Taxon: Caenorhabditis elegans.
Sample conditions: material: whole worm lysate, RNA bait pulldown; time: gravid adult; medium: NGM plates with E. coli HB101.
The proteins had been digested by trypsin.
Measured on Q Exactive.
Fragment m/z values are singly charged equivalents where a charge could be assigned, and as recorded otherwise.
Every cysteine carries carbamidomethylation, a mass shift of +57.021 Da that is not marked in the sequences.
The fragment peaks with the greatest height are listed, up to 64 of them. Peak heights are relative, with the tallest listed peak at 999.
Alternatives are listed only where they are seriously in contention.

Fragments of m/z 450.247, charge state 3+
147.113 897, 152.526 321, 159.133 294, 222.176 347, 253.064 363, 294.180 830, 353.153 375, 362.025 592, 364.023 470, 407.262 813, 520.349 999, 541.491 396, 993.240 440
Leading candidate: SQHFDTILLFK - 99%
Formula: C64H97N15O17
Calculated monoisotopic mass: 1347.7187 Da
Backbone bonds with an ion: 5 of 10
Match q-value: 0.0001
From protein: DNA mismatch repair protein (msh-6, Q9N3T8)
Location: 262-272
Species: Caenorhabditis elegans
Neutral mass: 1347.719 Da
Interpreted peaks: y4 = 520.35; y1 = 147.11; y2 = 294.18; y3 = 407.26; b3 = 353.15